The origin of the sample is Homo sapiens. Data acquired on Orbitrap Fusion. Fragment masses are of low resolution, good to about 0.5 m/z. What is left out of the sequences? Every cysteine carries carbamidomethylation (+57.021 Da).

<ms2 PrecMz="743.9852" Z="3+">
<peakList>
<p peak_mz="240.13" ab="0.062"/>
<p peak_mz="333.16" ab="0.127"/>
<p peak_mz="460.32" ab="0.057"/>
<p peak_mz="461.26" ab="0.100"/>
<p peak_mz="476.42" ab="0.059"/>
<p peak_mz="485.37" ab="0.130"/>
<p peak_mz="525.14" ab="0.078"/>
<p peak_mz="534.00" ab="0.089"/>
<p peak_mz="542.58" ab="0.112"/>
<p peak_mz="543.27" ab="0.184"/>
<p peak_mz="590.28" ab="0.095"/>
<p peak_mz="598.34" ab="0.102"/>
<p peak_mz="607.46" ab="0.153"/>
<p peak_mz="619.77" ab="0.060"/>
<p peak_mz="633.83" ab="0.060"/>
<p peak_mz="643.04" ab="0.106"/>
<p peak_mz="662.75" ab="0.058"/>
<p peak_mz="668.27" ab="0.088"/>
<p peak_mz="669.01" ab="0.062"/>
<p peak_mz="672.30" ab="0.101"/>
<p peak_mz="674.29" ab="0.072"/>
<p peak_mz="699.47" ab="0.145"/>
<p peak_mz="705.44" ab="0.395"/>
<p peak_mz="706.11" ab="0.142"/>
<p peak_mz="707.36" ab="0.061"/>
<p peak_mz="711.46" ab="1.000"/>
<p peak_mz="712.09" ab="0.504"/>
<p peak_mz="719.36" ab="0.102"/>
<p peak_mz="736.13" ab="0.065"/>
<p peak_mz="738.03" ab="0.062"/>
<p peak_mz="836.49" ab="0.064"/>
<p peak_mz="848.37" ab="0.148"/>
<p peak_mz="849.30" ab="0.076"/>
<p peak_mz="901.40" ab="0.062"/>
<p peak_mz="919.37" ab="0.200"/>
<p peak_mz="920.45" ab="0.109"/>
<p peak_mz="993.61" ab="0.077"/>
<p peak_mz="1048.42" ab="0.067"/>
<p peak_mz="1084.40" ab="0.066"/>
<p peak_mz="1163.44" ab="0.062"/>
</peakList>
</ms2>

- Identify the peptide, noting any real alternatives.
  EREKEIS(ph)DDEAEEEKGEK [confident]

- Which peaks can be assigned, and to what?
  {"y3": 333.16, "y8^2": 460.32, "y4": 461.26, "b8-H3PO4^2": 485.37, "b9-H3PO4^2": 542.58, "b4": 543.27, "y5": 590.28, "b10-H3PO4^2": 607.46, "b16-H3PO4^3": 619.77, "b11-H3PO4^2 or y16-H2O^3": 643.04, "b17-H3PO4^3": 662.75, "b5": 672.30, "y12-H3PO4^2": 674.29, "b12-H3PO4^2": 707.36, "precursor-H3PO4^3": 711.46, "y6": 719.36, "precursor-H2O^3": 738.03, "b14-H3PO4^2": 836.49, "y7": 848.37, "y7 13C": 849.30, "y8-H2O": 901.40, "y8": 919.37, "y8 13C": 920.45, "b17-H3PO4^2": 993.61, "y9": 1048.42, "b9-H3PO4": 1084.40, "y10": 1163.44}